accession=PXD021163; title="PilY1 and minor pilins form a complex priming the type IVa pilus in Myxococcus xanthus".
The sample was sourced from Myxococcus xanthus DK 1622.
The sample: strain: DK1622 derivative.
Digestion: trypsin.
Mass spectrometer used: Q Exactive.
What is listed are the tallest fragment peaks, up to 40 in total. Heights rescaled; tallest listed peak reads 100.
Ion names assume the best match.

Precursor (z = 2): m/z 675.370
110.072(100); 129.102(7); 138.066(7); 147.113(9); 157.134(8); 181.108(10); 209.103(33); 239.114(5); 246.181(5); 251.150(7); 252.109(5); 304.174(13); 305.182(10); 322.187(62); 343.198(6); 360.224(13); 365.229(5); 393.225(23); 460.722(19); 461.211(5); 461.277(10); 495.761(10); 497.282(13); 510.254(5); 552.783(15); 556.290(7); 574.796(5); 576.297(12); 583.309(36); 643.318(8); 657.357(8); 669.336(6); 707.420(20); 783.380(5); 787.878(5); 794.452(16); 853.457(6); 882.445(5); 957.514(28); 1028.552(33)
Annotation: y1 +K 147.11, y2 +V 246.18, y3 +N 360.22, y4 +H 497.28, y6 +PL 707.42, y7 +S 794.45, y8 +Y 957.51, y9 +A 1028.55, y10²⁺ +H 583.31, b3 +ALH 322.19, b4 +A 393.23, b5 +Y 556.29, b6 +S 643.32, b8 +PL 853.46, b9²⁺ +H 495.76, b10²⁺ +N 552.78, y1-H2O 129.10, y3-NH3 343.20, y10-NH3²⁺ 574.80, b3-H2O 304.17, a2 157.13, a4 365.23, internal-HA-CO 181.11, internal-HA 209.10, internal-LH 251.15, internal-HN 252.11, imm. H 110.07
Leading candidate: ALHAYSPLHNVK
Match probability: 0.99
Molecular formula: C62H96N18O16 | Calculated monoisotopic mass: 1348.7252 Da | Matched intensity: 83% | Backbone bonds with an ion: 9 of 11 | Protein: prolyl oligopeptidase (MXAN_3129, Q1D7P1) | Protein positions: 632-643